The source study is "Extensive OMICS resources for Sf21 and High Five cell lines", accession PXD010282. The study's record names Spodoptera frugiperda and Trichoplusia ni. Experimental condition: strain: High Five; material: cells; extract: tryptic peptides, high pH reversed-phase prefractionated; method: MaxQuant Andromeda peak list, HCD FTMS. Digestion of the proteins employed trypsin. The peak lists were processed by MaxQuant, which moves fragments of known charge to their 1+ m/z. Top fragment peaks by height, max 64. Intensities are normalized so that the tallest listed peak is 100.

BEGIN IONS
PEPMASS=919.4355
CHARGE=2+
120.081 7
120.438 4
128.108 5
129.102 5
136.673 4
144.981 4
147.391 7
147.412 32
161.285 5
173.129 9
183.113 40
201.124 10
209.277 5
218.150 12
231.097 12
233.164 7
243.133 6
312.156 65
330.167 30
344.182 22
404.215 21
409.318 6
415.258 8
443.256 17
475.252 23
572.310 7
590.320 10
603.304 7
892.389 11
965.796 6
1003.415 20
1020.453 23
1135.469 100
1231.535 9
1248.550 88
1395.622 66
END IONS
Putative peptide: VTELFIDQC(+57.02)EQAGEAK (0.99)
Elemental formula: C78H124N20O29S
Error: +0.0 ppm
Explained intensity: 88%
Backbone bonds with an ion: 11 of 15
From protein: Uncharacterized protein LOC113493908 (LOC113493908, A0A7E5VHR1)
Precursor neutral mass: 1836.856 Da
Order taken from the database: V1-T2, C9-E10, G13-E14, A15-K16
Peak labels:
y2	218.150
y4	404.215
y5	475.252
y6	603.304
y8	892.389
y9	1020.453
y10	1135.469
y11	1248.550
y12	1395.622
b2	201.124
b3	330.167
b4	443.256
b5	590.320
y1-H2O	129.102
y9-NH3	1003.415
y11-NH3	1231.535
b2-H2O	183.113
b3-H2O	312.156
b5-H2O	572.310
a2	173.129
a4	415.258
internal TE	231.097
internal EL	243.133
internal TEL	344.182
Imm-F	120.081